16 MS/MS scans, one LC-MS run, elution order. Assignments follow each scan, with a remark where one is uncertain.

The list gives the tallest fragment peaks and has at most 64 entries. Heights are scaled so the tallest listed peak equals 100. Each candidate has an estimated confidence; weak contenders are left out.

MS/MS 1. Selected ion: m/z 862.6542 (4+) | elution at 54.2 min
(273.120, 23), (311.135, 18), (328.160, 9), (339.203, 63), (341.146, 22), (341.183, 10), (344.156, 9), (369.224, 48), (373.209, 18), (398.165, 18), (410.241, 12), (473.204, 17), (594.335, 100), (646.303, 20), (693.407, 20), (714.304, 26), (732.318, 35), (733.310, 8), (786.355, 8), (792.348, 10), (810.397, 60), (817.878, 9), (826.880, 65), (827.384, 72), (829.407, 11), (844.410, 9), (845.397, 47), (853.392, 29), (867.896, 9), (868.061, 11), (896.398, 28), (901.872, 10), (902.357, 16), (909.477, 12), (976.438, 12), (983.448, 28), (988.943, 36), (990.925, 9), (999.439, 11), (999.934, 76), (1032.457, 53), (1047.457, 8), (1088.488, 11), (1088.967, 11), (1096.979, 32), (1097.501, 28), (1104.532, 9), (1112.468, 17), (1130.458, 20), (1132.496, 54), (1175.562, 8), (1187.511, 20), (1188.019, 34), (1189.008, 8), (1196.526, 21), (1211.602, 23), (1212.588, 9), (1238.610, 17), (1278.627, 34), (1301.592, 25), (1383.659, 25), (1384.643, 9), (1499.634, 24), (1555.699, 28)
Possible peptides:
1. QAQSSTEIPLQAESGQGTEEEAAKDGEENREK selected as M+1 [fairly confident, 90%]
Identified fragments:
273.12: int. SGQ
311.14: b3-NH3+
328.16: b3+
339.20: int. PLQ
344.16: int. GQGT
398.17: b4-NH3+
410.24: int. PLQA
714.30: b7-H2O+
732.32: b7+
827.38: b8-H2O+
845.40: b8+
867.90: y15++
868.06: y24+++
896.40: y16++
976.44: y8+
988.94: y18++
1032.46: y19++
1096.98: y20++
1104.53: y9+
1132.50: y21++
1175.56: y10+
1187.51: y22-H2O++
1188.02: y22-NH3++
1196.53: y22++
1301.59: y24++
1383.66: b13+
1499.63: b29-NH3++

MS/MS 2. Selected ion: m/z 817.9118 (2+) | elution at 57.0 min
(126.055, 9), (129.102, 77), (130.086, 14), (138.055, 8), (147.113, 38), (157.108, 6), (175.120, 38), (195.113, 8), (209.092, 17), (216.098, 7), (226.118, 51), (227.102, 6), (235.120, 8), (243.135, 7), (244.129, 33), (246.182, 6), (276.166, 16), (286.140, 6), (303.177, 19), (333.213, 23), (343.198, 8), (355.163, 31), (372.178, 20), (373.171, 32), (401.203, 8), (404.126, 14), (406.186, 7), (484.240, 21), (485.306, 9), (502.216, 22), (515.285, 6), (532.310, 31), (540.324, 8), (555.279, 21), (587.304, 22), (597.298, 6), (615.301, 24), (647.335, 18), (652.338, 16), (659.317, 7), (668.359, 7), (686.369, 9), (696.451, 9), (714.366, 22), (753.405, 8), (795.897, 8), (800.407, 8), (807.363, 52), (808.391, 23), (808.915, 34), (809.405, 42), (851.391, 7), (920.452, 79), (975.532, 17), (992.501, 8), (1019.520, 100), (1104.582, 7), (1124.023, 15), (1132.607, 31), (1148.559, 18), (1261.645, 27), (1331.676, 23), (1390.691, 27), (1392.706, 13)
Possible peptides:
1. DKEEIVIC(+57.02)DQASVK selected as M+1 [confident, 99%]
Identified fragments:
129.10: y1-H2O+
130.09: y1-NH3+
147.11: y1+
226.12: b2-H2O+
227.10: b2-NH3+
243.14: int. EI
244.13: b2+
246.18: y2+
333.21: y3+
355.16: b3-H2O+
372.18: int. EEI
373.17: b3+
404.13: int. C(+57.02)DQ
502.22: b4+
515.29: y5-NH3+
532.31: y5+
587.30: a5+
615.30: b5+
647.34: y6+
686.37: a6+
714.37: b6+
807.36: y7+
920.45: y8+
1019.52: y9+
1132.61: y10+
1261.65: y11+
1390.69: y12+

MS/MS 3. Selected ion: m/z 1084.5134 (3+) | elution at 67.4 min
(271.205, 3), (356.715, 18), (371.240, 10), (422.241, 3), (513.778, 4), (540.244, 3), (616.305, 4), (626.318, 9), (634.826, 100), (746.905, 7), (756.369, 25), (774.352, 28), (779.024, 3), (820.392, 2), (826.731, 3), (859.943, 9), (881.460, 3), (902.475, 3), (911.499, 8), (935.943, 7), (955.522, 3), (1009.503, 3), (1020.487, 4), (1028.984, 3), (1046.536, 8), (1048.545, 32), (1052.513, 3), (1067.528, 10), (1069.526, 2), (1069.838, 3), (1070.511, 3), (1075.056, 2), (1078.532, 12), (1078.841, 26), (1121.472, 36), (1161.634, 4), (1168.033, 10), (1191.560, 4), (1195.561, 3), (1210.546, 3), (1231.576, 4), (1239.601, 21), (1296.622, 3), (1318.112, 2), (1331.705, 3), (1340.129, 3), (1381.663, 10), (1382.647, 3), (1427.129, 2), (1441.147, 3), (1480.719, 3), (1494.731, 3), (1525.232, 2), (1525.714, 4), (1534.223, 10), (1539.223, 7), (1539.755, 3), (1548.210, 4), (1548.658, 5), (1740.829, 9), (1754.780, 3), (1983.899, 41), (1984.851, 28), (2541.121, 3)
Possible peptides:
1. (+27.99)-RPQYSNPPVQGEVMEGADNQGAGEQGRPVR [doubtful, 35%]
Identified fragments:
356.72: y6++
371.24: y3+
422.24: int. PPVQ
513.78: y10++
626.32: y12-NH3++
634.83: y12++
756.37: y15++
774.35: b6+
881.46: y8-NH3+
935.94: y18++
1009.50: y10-NH3+
1028.98: y20++
1067.53: b9+
1078.84: p-NH3+++
1239.60: y24++
1296.62: y25++
1340.13: y26++
1381.66: b12+
1441.15: b27++
1480.72: b13+
1494.73: y15-NH3+
1525.23: y29-H2O++
1525.71: y29-NH3++
1534.22: y29++
1539.22: b29++
1740.83: b15+
1754.78: y17-NH3+
1983.90: b18+

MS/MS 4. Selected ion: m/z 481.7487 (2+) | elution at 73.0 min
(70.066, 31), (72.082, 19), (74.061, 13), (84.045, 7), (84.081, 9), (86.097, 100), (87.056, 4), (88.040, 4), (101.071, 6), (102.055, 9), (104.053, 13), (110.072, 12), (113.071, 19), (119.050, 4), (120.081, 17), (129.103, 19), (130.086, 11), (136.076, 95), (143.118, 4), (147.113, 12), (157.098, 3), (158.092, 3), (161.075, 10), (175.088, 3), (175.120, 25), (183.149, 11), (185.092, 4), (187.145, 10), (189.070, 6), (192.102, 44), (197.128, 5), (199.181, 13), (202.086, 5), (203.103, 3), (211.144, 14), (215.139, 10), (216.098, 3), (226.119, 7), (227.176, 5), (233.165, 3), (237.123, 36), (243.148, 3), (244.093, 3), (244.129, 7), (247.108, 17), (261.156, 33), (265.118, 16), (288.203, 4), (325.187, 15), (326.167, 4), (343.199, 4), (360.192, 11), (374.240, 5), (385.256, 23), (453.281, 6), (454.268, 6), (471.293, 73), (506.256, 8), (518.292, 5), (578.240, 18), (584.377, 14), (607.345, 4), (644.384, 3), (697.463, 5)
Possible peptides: no peptide assigned

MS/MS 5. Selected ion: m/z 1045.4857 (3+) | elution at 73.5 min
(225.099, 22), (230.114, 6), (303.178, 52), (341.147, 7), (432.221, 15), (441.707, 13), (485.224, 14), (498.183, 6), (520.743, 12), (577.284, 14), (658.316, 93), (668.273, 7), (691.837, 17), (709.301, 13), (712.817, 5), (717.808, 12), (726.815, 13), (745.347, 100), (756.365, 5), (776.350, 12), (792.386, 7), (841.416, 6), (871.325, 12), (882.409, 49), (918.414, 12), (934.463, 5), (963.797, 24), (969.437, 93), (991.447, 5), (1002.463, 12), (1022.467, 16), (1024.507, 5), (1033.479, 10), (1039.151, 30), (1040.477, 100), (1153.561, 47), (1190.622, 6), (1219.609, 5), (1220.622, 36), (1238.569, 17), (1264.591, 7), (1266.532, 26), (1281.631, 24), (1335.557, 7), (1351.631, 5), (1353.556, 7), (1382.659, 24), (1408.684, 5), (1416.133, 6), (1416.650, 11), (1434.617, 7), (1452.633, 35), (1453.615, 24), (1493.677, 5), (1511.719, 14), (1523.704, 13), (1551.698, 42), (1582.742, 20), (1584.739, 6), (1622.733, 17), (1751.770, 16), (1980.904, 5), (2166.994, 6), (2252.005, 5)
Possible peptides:
1. EDSTTFANREDSVVAETQLASHSPEEQR selected as M+1 [confident, 99%]
Identified fragments:
225.10: int. SH
230.11: int. TQ
303.18: y2+
432.22: y3+
441.71: y7++
485.22: y8++
520.74: y9++
577.28: y10++
658.32: y5+
668.27: b12-H2O++
691.84: y12++
717.81: b13-H2O++
726.82: b13++
745.35: y6+
756.37: y13++
776.35: b14++
841.42: y15++
882.41: y7+
918.41: b17-NH3++
934.46: y17++
963.80: y26+++
969.44: y8+
1022.47: b9+
1039.15: p-H2O+++
1040.48: y9+
1153.56: y10+
1238.57: b23++
1264.59: y11-NH3+
1266.53: b11+
1281.63: y11+
1335.56: b12-H2O+
1351.63: b25++
1353.56: b12+
1382.66: y12+
1416.13: b26++
1434.62: b13-H2O+
1452.63: b13+
1511.72: y13+
1523.70: a14+
1551.70: b14+
1582.74: y14+
1622.73: b15+
1751.77: b16+
1980.90: b18+

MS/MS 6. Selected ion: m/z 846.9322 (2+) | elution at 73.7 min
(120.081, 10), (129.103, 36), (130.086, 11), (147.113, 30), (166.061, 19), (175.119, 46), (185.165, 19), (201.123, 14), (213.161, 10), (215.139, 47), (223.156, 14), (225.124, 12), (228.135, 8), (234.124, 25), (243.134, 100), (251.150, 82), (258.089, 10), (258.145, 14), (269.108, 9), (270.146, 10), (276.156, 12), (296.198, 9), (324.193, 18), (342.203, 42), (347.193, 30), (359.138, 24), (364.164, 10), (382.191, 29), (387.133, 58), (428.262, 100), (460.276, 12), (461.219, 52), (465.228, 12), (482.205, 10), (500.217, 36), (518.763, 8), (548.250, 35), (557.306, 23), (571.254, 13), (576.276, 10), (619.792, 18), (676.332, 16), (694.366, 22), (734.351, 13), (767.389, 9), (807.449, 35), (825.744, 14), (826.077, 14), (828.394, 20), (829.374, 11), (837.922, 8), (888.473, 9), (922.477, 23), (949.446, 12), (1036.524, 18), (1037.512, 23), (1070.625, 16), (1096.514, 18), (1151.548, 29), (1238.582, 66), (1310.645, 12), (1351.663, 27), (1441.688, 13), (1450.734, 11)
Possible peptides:
1. ELVLSN(+0.98)NDLHEPGVR [fairly confident, 95%]
Identified fragments:
175.12: y1+
185.17: int. LV-CO
201.12: int. LS
213.16: int. LV
215.14: a2+
223.16: int. LH-CO
225.12: b2-H2O+
243.13: b2+
251.15: int. LH
324.19: b3-H2O+
342.20: b3+
364.16: int. HEP
428.26: y4+
518.76: y9++
557.31: y5+
576.28: y10++
619.79: y11++
676.33: y12++
694.37: y6+
807.45: y7+
837.92: p-H2O++
922.48: y8+
1036.52: y9+
1151.55: y10+
1238.58: y11+
1351.66: y12+
1450.73: y13+

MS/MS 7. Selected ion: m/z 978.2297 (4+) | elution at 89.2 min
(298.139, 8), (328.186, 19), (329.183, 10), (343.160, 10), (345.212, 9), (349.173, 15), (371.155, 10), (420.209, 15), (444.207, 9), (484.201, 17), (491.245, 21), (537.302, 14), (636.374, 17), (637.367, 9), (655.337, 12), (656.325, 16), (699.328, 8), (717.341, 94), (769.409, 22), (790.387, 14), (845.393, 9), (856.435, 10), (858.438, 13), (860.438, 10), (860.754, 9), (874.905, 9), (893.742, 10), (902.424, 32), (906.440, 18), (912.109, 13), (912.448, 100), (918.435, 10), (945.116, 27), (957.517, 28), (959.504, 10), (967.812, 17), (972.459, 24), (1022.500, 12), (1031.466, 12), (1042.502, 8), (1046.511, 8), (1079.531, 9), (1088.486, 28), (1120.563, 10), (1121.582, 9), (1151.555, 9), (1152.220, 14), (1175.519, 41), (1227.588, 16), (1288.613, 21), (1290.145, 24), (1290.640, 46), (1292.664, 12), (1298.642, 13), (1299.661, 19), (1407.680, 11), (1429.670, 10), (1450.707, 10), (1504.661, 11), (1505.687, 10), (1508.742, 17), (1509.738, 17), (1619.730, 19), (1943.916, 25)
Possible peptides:
1. LDVQTDTAYPSHPGPTALVPVKDSELSGEGQPEAADSK selected as M+3 [fairly confident, 85%]
Identified fragments:
298.14: int. PEA
328.19: b3+
329.18: int. VQT
343.16: int. DVQ
349.17: y3+
420.21: y4+
444.21: int. DVQT
484.20: int. PEAAD
491.25: y5+
537.30: int. PGPTAL
656.33: int. PVKDSE
699.33: y7-H2O+
717.34: y7+
790.39: b15++
845.39: y8+
860.44: y26+++
902.42: y9+
972.46: y19++
1022.50: b20-NH3++
1031.47: y10+
1088.49: y11+
1175.52: y12+
1288.61: y13+
1290.15: y26++
1290.64: y26++ iso1
1450.71: y29++
1504.66: y15+
1619.73: y16+
1943.92: y19+

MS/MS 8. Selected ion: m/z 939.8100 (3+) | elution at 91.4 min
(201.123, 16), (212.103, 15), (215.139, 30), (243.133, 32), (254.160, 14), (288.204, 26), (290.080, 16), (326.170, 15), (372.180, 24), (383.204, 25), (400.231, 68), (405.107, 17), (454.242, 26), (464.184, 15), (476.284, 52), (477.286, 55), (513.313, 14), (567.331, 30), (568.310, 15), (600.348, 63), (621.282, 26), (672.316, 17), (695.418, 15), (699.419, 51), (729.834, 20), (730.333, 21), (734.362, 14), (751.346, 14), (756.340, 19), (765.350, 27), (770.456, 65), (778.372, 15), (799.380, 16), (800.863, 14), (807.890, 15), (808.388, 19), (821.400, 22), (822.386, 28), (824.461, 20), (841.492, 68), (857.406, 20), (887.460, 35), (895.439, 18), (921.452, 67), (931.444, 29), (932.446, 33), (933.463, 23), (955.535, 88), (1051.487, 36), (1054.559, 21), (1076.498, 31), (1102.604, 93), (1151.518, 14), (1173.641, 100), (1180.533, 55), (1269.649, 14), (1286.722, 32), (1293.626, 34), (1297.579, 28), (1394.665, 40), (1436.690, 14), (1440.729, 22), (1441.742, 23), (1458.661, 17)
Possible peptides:
1. RPAELKETEC(+57.02)EDALAFNAAVSLPGAR selected as M+2 [confident, 99%]
Identified fragments:
201.12: int. SL
215.14: int. EL-CO
243.13: int. EL
254.16: b2+
290.08: int. EC(+57.02)
383.20: y4-NH3+
400.23: y4+
405.11: int. C(+57.02)ED
454.24: b4+
513.31: y5+
567.33: b5+
600.35: y6+
672.32: b11++
695.42: b6+
699.42: y7+
729.83: b12++
730.33: b12++ iso1
756.34: b13-H2O++
765.35: b13++
770.46: y8+
824.46: b7+
841.49: y9+
857.41: b15++
933.46: p-NH3+++
955.54: y10+
1054.56: b9+
1102.60: y11+
1173.64: y12+
1286.72: y13+
1458.66: b12+

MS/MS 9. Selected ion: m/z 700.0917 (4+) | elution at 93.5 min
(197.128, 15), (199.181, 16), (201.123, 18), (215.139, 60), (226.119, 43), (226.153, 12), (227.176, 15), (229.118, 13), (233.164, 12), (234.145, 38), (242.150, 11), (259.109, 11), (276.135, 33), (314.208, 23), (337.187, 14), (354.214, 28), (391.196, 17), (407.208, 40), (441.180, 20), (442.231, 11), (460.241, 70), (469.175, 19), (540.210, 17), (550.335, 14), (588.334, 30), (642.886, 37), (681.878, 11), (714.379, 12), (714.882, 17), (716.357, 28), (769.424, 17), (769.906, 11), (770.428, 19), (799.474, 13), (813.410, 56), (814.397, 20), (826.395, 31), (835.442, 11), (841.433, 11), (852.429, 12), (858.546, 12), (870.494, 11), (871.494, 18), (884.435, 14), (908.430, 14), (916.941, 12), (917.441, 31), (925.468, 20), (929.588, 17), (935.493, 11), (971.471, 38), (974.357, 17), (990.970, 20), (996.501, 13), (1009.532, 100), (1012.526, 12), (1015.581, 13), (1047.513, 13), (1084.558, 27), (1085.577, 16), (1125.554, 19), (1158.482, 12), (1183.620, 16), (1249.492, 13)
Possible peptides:
1. FQVEDHC(+57.02)FADLAPQKPVPPLDTDR selected as M+2 [fairly confident, 90%]
Identified fragments:
259.11: b2-NH3+
276.14: b2+
354.21: int. PQK
391.20: y3+
407.21: y7++
550.34: int. PQKPV
681.88: y12++
716.36: y6+
813.41: y7+
1009.53: y9+
1249.49: b10+

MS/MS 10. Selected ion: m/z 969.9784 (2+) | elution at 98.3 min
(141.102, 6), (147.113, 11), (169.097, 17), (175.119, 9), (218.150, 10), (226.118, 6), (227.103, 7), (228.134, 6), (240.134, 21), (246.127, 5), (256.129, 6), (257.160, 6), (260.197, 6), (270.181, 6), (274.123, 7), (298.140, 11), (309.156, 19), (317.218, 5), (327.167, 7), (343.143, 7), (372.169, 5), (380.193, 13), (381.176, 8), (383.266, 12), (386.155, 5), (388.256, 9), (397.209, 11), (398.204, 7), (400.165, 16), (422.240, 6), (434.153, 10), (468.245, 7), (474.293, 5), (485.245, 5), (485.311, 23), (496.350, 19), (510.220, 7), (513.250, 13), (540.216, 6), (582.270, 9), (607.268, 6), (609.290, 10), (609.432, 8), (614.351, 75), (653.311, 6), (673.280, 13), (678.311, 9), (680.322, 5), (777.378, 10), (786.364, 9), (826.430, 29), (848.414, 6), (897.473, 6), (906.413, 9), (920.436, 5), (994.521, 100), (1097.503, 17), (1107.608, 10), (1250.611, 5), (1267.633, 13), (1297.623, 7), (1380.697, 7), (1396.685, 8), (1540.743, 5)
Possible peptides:
1. SAPAAC(+57.02)LC(+57.02)IPAPDPEAVAK selected as M+1 [confident, 99%]
Identified fragments:
141.10: int. AP-CO
147.11: y1+
169.10: int. AP
218.15: y2+
227.10: int. PE
228.13: a3+
240.13: int. APA
246.13: int. C(+57.02)L-CO
256.13: b3+
274.12: int. C(+57.02)L
298.14: int. PEA
309.16: b4-H2O+
317.22: y3+
327.17: b4+
380.19: b5-H2O+
381.18: int. PAPD
388.26: y4+
397.21: int. PEAV
398.20: b5+
400.17: int. PAAC(+57.02)
434.15: int. C(+57.02)LC(+57.02)
468.25: int. PEAVA
510.22: int. PDPEA
513.25: int. PAAC(+57.02)L
607.27: int. PAPDPE
609.29: int. PDPEAV
614.35: y6+
653.31: b7-H2O+
673.28: int. PAAC(+57.02)LC(+57.02)
826.43: y8+
897.47: y9+
994.52: y10+
1107.61: y11+
1250.61: y12-NH3+
1267.63: y12+
1540.74: y14+

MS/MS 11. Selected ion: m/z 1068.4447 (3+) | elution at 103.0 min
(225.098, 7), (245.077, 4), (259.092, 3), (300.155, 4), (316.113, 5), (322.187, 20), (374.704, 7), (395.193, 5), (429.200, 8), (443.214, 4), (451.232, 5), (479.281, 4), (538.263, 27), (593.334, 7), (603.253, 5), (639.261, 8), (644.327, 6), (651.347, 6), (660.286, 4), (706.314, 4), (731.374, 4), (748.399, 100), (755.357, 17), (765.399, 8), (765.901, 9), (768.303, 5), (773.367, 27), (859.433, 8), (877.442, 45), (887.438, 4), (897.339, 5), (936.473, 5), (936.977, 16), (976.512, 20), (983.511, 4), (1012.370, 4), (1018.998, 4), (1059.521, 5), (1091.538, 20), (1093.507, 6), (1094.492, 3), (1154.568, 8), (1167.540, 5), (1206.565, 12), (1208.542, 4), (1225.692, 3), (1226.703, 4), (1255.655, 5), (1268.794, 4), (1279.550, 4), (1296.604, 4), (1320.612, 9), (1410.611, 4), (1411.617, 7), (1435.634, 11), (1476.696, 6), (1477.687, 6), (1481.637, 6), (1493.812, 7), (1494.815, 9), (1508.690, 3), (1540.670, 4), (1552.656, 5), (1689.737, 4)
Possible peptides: no confident match

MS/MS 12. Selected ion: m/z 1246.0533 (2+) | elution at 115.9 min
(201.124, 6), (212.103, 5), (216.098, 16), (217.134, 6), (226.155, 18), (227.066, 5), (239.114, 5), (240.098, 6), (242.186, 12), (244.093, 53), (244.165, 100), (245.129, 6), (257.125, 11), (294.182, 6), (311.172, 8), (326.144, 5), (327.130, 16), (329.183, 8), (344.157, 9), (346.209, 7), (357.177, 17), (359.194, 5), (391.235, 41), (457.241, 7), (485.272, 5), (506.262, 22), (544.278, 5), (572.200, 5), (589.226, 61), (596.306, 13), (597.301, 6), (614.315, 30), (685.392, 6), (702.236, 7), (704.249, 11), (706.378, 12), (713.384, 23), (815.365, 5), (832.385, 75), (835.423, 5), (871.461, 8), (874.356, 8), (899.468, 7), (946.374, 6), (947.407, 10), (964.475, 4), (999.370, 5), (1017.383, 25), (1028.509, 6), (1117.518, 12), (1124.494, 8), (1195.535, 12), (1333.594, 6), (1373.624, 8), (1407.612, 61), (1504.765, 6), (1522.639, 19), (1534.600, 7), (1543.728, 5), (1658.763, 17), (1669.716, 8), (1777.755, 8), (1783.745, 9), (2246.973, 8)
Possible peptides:
1. LSQQSYNFDPDAC(+57.02)EESLDPFK selected as M+1 [fairly confident, 90%]
Identified fragments:
201.12: b2+
294.18: y2+
311.17: b3-H2O+
326.14: int. SQQ-H2O
329.18: b3+
344.16: int. SQQ
391.24: y3+
457.24: b4+
506.26: y4+
544.28: b5+
702.24: int. PDAC(+57.02)EE
706.38: y6+
835.42: y7+
1124.49: y9+
1195.54: y10+
1407.61: y12+
1522.64: y13+
1669.72: y14+
1783.75: y15+

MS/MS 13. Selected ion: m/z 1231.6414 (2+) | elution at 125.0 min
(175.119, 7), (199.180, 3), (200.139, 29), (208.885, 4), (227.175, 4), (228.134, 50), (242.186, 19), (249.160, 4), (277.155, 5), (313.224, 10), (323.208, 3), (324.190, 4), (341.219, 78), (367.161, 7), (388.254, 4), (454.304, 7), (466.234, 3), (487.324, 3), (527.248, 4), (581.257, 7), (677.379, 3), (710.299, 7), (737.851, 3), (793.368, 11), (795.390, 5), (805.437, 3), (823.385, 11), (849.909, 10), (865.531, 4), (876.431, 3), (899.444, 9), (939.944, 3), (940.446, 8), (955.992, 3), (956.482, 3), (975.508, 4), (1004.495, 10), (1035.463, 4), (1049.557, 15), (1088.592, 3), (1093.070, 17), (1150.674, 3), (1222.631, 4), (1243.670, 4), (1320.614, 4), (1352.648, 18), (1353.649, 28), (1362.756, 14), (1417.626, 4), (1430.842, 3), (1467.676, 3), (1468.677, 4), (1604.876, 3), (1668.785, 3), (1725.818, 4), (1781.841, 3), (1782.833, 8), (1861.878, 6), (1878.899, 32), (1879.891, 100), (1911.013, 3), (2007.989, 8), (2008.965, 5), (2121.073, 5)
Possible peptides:
1. NLILKPGGSLDGMDMLQNFLQR selected as M+2 [fairly confident, 95%]
Identified fragments:
175.12: y1+
199.18: int. LI-CO
200.14: a2+
227.18: int. LI
228.13: b2+
242.19: int. LK
313.22: a3+
323.21: b3-H2O+
324.19: b3-NH3+
341.22: b3+
454.30: b4+
527.25: int. PGGSLD
677.38: y5+
805.44: y6+
939.94: y17++
940.45: y17++ iso1
1049.56: y8+
1352.65: y11+
1353.65: y11+ iso1
1467.68: y12+
1468.68: y12+ iso1
1781.84: y16+
1782.83: y16+ iso1
1861.88: y17-NH3+
1878.90: y17+
1879.89: y17+ iso1

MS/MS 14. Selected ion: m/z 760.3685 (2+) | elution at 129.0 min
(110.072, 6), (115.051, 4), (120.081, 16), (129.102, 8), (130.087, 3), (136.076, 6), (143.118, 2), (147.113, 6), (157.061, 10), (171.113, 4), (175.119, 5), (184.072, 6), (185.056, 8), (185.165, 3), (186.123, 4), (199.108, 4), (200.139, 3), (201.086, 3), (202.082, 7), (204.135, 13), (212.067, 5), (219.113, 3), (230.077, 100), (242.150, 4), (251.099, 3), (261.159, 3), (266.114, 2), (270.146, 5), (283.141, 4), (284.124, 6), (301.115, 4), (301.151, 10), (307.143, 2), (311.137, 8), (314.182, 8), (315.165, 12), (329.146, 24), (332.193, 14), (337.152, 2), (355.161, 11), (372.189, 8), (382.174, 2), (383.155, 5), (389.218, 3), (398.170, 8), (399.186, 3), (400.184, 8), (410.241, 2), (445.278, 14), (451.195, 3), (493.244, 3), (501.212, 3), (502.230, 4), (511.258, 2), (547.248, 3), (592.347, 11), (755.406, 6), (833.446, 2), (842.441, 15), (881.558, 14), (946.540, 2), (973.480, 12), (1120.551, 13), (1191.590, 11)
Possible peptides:
1. NN(+0.98)VAFMSYFLQGK [leaning, 75%]
2. N(+0.98)NVAFMSYFLQGK [doubtful, 25%]
Positional isomers that this scan does not fully resolve.
Identified fragments for the first candidate:
120.08: immonium F
129.10: y1-H2O+
130.09: y1-NH3+
136.08: immonium Y
143.12: int. VA-CO
147.11: y1+
171.11: int. VA
186.12: y2-H2O+
202.08: a2+
204.14: y2+
212.07: b2-H2O+
219.11: int. AF
230.08: b2+
242.15: int. LQ
261.16: int. FL
301.15: a3+
311.14: b3-H2O+
314.18: y3-H2O+
315.17: y3-NH3+
329.15: b3+
332.19: y3+
372.19: a4+
382.17: b4-H2O+
383.16: b4-NH3+
389.22: int. FLQ
398.17: int. SYF
400.18: b4+
445.28: y4+
511.26: int. SYFL
547.25: b5+
592.35: y5+
755.41: y6+
842.44: y7+
973.48: y8+
1120.55: y9+
1191.59: y10+

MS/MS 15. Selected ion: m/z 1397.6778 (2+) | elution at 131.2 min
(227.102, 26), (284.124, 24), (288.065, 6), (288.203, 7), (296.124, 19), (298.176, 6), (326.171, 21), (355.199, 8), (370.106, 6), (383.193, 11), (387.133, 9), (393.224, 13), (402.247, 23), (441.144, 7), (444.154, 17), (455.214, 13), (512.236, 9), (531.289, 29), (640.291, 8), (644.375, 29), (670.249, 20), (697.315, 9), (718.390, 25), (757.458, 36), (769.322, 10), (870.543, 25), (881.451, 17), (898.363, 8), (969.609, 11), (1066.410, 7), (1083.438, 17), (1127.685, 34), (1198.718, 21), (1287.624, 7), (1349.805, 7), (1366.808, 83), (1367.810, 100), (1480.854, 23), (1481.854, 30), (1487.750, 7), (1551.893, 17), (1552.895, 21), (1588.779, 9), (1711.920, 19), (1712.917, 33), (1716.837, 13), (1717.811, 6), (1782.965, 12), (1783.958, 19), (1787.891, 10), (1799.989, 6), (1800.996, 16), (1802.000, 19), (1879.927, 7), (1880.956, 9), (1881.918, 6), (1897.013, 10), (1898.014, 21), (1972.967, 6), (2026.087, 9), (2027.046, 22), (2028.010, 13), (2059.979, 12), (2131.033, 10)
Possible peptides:
1. NNEC(+57.02)C(+57.02)MAIPLSQIVFIEEQAAGIGK selected as M+2 [tentative, 55%]
2. NLMTMC(+57.02)FTYYHLGKPQLPPTEPR [doubtful, 5%]
Another sequence also explains some of the peaks.
Identified fragments for the first candidate:
644.38: y7+
1782.97: y17-NH3+
1783.96: y17-NH3+ iso1
1799.99: y17+
1801.00: y17+ iso1
1802.00: y17+ iso2

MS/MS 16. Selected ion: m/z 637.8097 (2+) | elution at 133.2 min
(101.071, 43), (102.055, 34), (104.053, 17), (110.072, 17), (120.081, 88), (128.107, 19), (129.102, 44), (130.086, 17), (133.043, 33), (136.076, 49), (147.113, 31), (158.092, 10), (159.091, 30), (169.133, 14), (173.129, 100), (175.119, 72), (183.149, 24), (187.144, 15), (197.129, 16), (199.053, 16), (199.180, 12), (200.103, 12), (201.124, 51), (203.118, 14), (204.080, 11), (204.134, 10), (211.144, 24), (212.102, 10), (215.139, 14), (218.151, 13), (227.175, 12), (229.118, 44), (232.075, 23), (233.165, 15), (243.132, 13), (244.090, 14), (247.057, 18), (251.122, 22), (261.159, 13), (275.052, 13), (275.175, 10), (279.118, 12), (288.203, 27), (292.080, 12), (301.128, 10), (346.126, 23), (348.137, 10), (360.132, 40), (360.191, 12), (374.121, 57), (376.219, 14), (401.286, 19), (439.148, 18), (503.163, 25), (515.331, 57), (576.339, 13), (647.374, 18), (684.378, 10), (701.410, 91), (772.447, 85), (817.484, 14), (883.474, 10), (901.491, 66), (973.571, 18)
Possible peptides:
1. C(+39.99)MVEAWNLLR [tentative, 40%]
Identified fragments:
102.06: immonium E
104.05: immonium M
158.09: y1-NH3+
159.09: immonium W
175.12: y1+
247.06: a2+
275.05: b2+
288.20: y2+
346.13: a3+
374.12: b3+
401.29: y3+
503.16: b4+
515.33: y4+
684.38: y5-NH3+
701.41: y5+
772.45: y6+
883.47: y7-H2O+
901.49: y7+

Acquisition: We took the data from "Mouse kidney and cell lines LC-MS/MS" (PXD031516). This sample is of Mus musculus origin. The study characterises ZNG1 (a COG0523 GTPase) as a zinc metallochaperone that activates the zinc metalloprotease METAP1 and regulates cellular zinc homeostasis. Mouse tissues from wild-type and Zng1 knockout mice, some fed a low-zinc diet, were analysed by shotgun and targeted or data-independent proteomics. Only a single wild-type run is deposited here. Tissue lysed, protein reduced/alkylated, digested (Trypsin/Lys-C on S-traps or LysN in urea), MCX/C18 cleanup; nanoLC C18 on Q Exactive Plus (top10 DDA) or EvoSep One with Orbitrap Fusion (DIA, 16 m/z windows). Recorded for this sample: genotype: wild type. Proteolysis: trypsin. These are HCD spectra.